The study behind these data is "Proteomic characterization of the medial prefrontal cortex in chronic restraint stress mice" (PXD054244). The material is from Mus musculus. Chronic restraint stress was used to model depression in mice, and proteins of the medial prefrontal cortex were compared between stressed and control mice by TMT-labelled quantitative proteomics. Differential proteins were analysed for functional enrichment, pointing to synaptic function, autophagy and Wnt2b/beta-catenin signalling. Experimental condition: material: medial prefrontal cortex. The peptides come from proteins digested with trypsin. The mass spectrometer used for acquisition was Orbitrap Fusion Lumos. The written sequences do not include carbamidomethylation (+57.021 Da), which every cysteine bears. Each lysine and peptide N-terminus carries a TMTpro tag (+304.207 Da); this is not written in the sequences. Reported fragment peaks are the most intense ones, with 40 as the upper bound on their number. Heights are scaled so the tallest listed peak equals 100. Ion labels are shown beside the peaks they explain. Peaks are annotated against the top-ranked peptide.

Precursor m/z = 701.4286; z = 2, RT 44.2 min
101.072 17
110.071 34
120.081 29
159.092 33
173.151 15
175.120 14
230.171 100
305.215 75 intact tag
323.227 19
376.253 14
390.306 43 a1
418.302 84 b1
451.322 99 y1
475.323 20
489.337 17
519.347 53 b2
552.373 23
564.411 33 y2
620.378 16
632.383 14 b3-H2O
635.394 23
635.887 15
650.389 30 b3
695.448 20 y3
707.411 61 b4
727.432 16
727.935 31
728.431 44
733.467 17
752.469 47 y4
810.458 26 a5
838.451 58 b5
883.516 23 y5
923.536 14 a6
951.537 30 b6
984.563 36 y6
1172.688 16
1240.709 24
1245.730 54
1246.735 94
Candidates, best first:
1) LTMGMLK: 0.99
Molecular formula: C50[13C]14H114N10[15N]4O15S2 | Theoretical neutral mass: 1400.8381 Da | Precursor error: +3.3 ppm | Matched intensity: 52% | Source protein: SRC kinase signaling inhibitor 1 (Srcin1, Q9QWI6) | Residues: 286-292 | Precursor neutral mass: 1400.843 Da